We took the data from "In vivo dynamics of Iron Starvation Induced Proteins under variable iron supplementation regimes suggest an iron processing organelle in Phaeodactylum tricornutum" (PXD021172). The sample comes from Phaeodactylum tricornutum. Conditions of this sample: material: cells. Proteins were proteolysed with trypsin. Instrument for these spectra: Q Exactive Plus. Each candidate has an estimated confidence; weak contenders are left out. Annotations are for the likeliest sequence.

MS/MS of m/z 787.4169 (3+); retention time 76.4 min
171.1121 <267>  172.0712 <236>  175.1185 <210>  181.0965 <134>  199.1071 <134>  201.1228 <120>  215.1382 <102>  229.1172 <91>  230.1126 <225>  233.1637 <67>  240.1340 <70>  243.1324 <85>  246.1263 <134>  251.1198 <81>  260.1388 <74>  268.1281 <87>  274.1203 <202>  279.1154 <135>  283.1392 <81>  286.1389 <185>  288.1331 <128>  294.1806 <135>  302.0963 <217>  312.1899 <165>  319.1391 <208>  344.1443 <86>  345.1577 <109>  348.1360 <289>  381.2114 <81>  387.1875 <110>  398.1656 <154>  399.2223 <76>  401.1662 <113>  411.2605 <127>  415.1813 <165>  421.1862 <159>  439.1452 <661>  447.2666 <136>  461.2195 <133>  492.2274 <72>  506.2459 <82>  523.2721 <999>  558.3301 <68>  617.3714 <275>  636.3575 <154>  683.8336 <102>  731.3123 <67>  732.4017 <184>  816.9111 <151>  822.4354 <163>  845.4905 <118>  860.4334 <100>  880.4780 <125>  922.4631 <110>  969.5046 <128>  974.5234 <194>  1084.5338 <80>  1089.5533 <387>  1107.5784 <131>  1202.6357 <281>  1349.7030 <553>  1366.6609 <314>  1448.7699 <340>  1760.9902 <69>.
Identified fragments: y1 175.1185, y4 447.2666, y6 617.3714, y7 732.4017, y9 974.5234, y10 1089.5533, y11 1202.6357, y12 1349.7030, y13 1448.7699, y16++ 880.4780, b2 171.1121, b3 286.1389, b4 401.1662, b3-H2O 268.1281, int. PTI-H2O 294.1806, int. ADD 302.0963, int. PTI 312.1899, int. DDL 344.1443, int. LSPT 399.2223, int. PTIV 411.2605, int. ADDL 415.1813, int. PTIVF 558.3301
Match: VADDLSPTIVFIDEIDAVGSKR
Certainty: confident, 99%
Modifications: none; Calculated monoisotopic mass: 2359.2271 Da; Explained intensity: 39%; Bond coverage: 13 of 21; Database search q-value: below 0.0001; Neutral mass: 2359.229 Da
Likely interfering peptide: GNFFLTWEPGQDFWIPHNR, charge 3, m/z 787.71; its peaks: b2 172.0712, b3 319.1391, y4 523.2721, y5 636.3575, y6 822.4354, y7 969.5046, y8 1084.5338, y11 1366.6609